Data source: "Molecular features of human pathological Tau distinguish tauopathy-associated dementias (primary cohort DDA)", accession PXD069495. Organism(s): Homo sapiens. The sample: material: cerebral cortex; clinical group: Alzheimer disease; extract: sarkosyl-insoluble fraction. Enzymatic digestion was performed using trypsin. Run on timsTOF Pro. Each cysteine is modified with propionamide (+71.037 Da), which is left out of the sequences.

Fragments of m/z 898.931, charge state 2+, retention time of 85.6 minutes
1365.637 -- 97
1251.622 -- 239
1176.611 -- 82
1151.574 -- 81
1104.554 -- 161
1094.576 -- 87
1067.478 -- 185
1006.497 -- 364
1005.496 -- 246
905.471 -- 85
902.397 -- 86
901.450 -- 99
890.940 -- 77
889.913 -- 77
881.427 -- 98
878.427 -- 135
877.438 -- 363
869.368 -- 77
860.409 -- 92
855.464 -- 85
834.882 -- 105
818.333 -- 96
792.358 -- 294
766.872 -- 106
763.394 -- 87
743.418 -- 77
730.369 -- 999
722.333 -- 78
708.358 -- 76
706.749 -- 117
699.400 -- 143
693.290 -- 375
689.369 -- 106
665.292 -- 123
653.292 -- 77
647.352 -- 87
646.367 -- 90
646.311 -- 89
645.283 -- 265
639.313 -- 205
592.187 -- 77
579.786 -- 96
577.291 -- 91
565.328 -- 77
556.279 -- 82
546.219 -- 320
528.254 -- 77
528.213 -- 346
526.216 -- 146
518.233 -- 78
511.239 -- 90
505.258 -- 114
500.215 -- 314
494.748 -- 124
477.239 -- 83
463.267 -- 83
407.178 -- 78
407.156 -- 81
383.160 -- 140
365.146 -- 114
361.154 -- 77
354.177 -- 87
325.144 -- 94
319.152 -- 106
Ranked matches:
1) [Gln->pyro-Glu]-QPSSYFVQFPQAMQR (almost certain, 99%)
Modified residues: cyclisation to pyroglutamate on the N-terminus; Elemental formula: C82H117N21O23S; Explained intensity: 47%; Backbone bonds with an ion: 7 of 14; Species: Homo sapiens; Order taken from the database: Q1-S4, P10-Q11, A12-R15
Marked peaks:
730.369 → y6
693.290 → b6
877.438 → y7
528.213 → b5-H2O
546.219 → b5
792.358 → b7
1005.496 → y8
1251.622 → y10
1067.478 → b9
1104.554 → y9
383.160 → b4
665.292 → a6
365.146 → b4-H2O
505.258 → y4
834.882 → y14-NH3^2
860.409 → y7-NH3
902.397 → b8-H2O
889.913 → parent-H2O^2